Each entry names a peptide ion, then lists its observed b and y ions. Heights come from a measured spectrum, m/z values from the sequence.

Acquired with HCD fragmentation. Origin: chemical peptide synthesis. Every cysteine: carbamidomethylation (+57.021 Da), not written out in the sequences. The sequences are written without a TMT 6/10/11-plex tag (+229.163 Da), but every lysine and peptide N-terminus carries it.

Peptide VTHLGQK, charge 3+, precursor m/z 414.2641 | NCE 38
284.176 310 "b3^2+"
329.239 380 "b1"
369.229 80 "b5^2+"
376.276 599 "y1"
430.286 939 "b2"
504.334 210 "y2"
561.356 999 "y3"
567.345 519 "b3"
674.440 170 "y4"

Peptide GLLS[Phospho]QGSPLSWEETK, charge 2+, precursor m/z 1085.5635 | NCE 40
287.192 460 "b1"
376.276 999 "y1"
400.276 779 "b2"
477.323 440 "y2"
513.360 340 "b3"
606.366 350 "y3"
735.409 300 "y4"
921.488 190 "y5"
1008.520 220 "y6"
1121.604 60 "y7"
1218.657 290 "y8"

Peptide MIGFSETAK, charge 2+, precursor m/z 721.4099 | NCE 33
361.211 999 "b1"
376.276 390 "y1"
447.313 270 "y2"
474.295 539 "b2"
531.316 340 "b3"
548.361 340 "y3"
677.403 160 "y4"
678.385 280 "b4"
764.435 410 "y5"
765.417 150 "b5"
894.459 270 "b6"
911.504 210 "y6"
968.525 869 "y7"
995.507 180 "b7"
1066.544 150 "b8"
1081.609 629 "y8"

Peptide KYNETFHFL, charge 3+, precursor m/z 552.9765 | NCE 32
132.102 10 "y1"
279.170 170 "y2"
294.218 10 "b1^2+"
416.229 40 "y3"
432.771 10 "b3^2+"
497.292 70 "b4^2+"
547.816 370 "b5^2+"
621.350 999 "b6^2+"
689.880 290 "b7^2+"
1241.693 30 "b6"

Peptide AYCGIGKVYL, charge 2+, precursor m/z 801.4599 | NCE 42
295.165 20 "y2"
301.207 999 "b1"
464.271 410 "b2"
604.847 400 "b7^2+"
624.301 280 "b3"
654.381 130 "b8^2+"
681.323 509 "b4"
735.913 50 "b9^2+"
751.492 80 "y4"
794.407 250 "b5"
808.513 230 "y5"
851.428 190 "b6"
921.597 30 "y6"
978.619 100 "y7"
1138.649 50 "y8"
1301.713 40 "y9"

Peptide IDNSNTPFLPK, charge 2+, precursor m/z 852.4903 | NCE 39
343.254 120 "b1"
376.276 160 "y1"
458.281 280 "b2"
473.328 999 "y2"
572.324 90 "b3"
586.413 100 "y3"
659.356 70 "b4"
733.481 10 "y4"
773.399 170 "b5"
874.447 160 "b6"
931.581 20 "y6"
1118.568 90 "b8"
1231.652 70 "b9"
1246.699 10 "y9"
1361.726 10 "y10"